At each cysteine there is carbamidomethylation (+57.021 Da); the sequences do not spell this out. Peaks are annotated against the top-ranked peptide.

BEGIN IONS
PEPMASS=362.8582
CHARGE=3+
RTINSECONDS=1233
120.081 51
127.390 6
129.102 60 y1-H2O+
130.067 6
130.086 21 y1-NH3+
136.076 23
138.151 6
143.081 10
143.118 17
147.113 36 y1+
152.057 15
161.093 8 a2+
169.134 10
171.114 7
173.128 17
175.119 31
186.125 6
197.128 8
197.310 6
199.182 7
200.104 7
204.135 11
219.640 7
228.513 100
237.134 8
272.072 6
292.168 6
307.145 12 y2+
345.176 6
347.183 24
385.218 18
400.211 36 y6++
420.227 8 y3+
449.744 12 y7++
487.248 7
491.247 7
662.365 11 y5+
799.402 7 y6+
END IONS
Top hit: STVHEILCK (confident)
Modified residues: only the fixed ones | Elemental formula: C46H79N13O15S | Cleavages seen: 6 of 8 | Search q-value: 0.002 | Observed mass: 1085.553 Da | Residues the ladder does not order: S1-T2, E5-I6

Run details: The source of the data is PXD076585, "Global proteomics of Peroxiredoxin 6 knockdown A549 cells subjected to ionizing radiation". Sample origin: Homo sapiens. Cells lysed in TEAB/SDC, reduced with TCEP, alkylated with iodoacetamide, trypsin-digested, SDC removed with TFA, desalted; 500 ng on a PepMap C18 nanoLC, 100 min gradient, Orbitrap Exploris 480, DDA Top40 with HCD. Recorded for this sample: strain: A549; material: cells. Digested with trypsin. The instrument in this experiment was Orbitrap Exploris 480; ions were fragmented by HCD.